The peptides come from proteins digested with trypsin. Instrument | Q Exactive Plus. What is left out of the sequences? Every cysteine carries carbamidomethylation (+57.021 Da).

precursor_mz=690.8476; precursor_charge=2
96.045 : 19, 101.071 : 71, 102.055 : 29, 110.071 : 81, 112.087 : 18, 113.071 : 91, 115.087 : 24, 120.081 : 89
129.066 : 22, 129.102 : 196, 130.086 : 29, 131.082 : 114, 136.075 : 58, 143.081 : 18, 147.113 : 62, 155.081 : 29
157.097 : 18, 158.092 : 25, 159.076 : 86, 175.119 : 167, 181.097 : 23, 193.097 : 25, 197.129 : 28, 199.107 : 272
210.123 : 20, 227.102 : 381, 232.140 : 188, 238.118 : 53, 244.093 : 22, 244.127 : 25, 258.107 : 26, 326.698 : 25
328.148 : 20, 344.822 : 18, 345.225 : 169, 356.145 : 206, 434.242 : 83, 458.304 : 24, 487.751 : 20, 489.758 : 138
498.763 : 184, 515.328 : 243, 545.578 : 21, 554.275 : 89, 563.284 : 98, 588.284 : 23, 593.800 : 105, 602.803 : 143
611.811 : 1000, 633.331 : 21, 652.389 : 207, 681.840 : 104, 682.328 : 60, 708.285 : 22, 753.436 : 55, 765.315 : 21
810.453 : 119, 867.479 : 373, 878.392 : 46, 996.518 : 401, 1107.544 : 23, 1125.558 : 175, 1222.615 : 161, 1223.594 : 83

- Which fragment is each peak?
  y1+ +R (175.119) | y2+ +G (232.140) | y3+ +I (345.225) | y4+ +I (458.304) | y5+ +G (515.328) | y6+ +H (652.389) | y7+ +T (753.436) | y8+ +G (810.453) | y9+ +G (867.479) | y9++ (434.242) | y10+ +E (996.518) | y10++ (498.763) | y11+ +E (1125.558) | y11++ (563.284) | y12+ +P (1222.615) | y12++ (611.811) | b2+ +GT (159.076) | y1-NH3+ (158.092) | y10-H2O++ (489.758) | y11-H2O+ (1107.544) | y11-H2O++ (554.275) | y12-H2O++ (602.803) | b3-H2O+ (238.118) | a2+ (131.082) | precursor-H2O++ (681.840) | precursor-NH3++ (682.328) | int TP-H2O (181.097) | int TP (199.107) | int PE (227.102) | int EGG (244.093) | int TPE (328.148) | int PEE (356.145) | imm. E (102.055) | imm. H (110.071) | imm. R-NH3 (112.087)

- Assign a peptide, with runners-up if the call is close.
  GTPEEGGTHGIIGR (confident)

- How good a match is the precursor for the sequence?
  The error is +0.9 ppm, given a calculated m/z of 690.8469.

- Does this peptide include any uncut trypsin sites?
  None present.

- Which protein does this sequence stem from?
  phosphoglycerate dehydrogenase (PHATRDRAFT_27166, B7FY73), residues 259 to 272.

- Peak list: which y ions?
  y1, y2, y3, y4, y5, y6, y7, y8, y9, y10, y11 and y12.